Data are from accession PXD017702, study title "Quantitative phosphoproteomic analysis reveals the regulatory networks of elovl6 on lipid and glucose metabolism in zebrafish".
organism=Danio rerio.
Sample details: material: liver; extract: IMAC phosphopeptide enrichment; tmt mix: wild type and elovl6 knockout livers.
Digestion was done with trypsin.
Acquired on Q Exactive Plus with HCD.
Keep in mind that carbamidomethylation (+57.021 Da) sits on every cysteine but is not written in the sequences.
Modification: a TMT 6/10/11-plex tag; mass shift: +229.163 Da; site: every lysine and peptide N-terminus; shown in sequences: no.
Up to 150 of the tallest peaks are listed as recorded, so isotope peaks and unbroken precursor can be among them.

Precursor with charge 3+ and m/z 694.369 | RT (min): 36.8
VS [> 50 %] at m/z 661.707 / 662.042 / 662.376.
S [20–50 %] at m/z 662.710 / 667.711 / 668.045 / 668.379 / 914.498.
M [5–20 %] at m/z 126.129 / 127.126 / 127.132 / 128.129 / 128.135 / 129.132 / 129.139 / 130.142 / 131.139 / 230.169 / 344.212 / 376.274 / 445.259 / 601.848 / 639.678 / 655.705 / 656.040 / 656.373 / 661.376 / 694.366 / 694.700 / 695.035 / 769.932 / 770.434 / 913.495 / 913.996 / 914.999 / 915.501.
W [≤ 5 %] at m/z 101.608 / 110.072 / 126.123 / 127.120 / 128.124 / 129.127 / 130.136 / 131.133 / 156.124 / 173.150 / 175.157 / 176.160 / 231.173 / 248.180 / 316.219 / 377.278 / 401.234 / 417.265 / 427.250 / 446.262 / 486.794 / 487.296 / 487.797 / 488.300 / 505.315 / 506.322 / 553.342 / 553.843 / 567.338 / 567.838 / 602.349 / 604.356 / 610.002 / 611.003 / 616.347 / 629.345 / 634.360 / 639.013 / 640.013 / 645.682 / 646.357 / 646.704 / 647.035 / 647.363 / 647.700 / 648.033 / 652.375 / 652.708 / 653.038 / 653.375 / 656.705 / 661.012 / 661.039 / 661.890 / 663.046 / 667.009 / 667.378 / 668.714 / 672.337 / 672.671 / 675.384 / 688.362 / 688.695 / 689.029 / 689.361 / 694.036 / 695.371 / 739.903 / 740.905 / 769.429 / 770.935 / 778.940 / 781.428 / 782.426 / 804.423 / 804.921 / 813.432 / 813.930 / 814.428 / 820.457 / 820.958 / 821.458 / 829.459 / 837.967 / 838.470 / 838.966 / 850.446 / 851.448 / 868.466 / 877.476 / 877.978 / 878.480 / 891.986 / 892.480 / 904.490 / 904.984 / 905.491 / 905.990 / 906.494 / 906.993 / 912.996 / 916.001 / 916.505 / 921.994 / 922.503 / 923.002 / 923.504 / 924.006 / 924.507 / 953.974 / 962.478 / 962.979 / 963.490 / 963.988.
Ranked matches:
#1 NTPSFKS(ph)FEEK [99%]
Modified residues: phosphorylation on S7 | Share of listed intensity explained: 64% | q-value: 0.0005 | Neutral mass: 2080.085 Da | Residues the ladder does not order: P3-S4, F5-K6
Explained peaks: 376.274 [y1]; 505.315 [y2]; 634.360 [y3]; 781.428 [y4]; 344.212 [b1]; 445.259 [b2]; 629.345 [b4]; 567.338 [b6^2+]; 616.347 [y3-H2O]; 850.446 [y5-H3PO4]; 604.356 [y6-H3PO4^2+]; 769.932 [y9-H3PO4^2+]; 820.457 [y10-H3PO4^2+]; 427.250 [b2-H2O]; 601.848 [b7-H3PO4^2+]; 675.384 [b8-H3PO4^2+]; 739.903 [b9-H3PO4^2+]; 804.423 [b10-H3PO4^2+]; 316.219 [a1]; 417.265 [a2]; 661.707 [precursor-H3PO4^3+]; 688.362 [precursor-H2O^3+]; 694.366 [precursor^3+]; 230.169 [cleaved tag]; 126.123 [reporter]; 126.129 [reporter]; 127.120 [reporter]; 127.126 [reporter]; 127.132 [reporter]; 128.124 [reporter]; 128.129 [reporter]; 128.135 [reporter]; 129.127 [reporter]; 129.132 [reporter]; 129.139 [reporter]; 130.136 [reporter]; 130.142 [reporter]; 131.133 [reporter]; 131.139 [reporter]; 231.173 [cleaved tag M+1]; 377.278 [y1 M+1]; 446.262 [b2 M+1]; 506.322 [y2 M+1]; 567.838 [b6^2+ M+1]; 602.349 [b7-H3PO4^2+ M+1]; 662.042 [precursor-H3PO4^3+ M+1]; 662.376 [precursor-H3PO4^3+ M+2]; 662.710 [precursor-H3PO4^3+ M+3]; 688.695 [precursor-H2O^3+ M+1]; 689.029 [precursor-H2O^3+ M+2]; 689.361 [precursor-H2O^3+ M+3]; 694.700 [precursor^3+ M+1]; 695.035 [precursor^3+ M+2]; 695.371 [precursor^3+ M+3]; 770.434 [y9-H3PO4^2+ M+1]; 770.935 [y9-H3PO4^2+ M+2]; 782.426 [y4 M+1]; 804.921 [b10-H3PO4^2+ M+1]; 820.958 [y10-H3PO4^2+ M+1]; 821.458 [y10-H3PO4^2+ M+2]; 851.448 [y5-H3PO4 M+1]